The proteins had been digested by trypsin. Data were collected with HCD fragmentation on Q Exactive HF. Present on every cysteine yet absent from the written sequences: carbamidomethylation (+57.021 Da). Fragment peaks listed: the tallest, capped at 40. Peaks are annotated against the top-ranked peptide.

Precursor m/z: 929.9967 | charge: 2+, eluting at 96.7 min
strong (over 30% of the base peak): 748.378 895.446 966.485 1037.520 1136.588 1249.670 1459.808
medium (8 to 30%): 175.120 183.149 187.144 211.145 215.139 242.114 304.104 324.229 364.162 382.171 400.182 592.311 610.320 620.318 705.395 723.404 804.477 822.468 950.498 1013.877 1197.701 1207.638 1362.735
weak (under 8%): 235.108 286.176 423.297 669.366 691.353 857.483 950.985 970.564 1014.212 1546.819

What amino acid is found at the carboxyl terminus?
R (arginine).

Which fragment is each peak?
175.120 y1 | 620.318 y5 | 691.353 y6 | 748.378 y7 | 895.446 y8 | 966.485 y9 | 1037.520 y10 | 1136.588 y11 | 1249.670 y12 | 1459.808 y14 | 400.182 b5 | 610.320 b7 | 723.404 b8 | 822.468 b9 | 382.171 b5-H2O | 592.311 b7-H2O | 705.395 b8-H2O | 183.149 internal PL-CO | 187.144 internal LT-CO | 211.145 internal PL | 215.139 internal LT | 242.114 internal GPS | 286.176 internal ALT | 324.229 internal PLL | 423.297 internal PLLV

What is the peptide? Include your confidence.
1. TGGPSPLLVAAFGACALTR: very strong, 99%

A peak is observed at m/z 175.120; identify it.
m/z 175.120 is due to y1, that is, the last residue (R), charge 1+.

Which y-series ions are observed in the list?
y1, y5, y6, y7, y8, y9, y10, y11, y12 and y14.

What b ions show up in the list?
b5, b7, b8 and b9.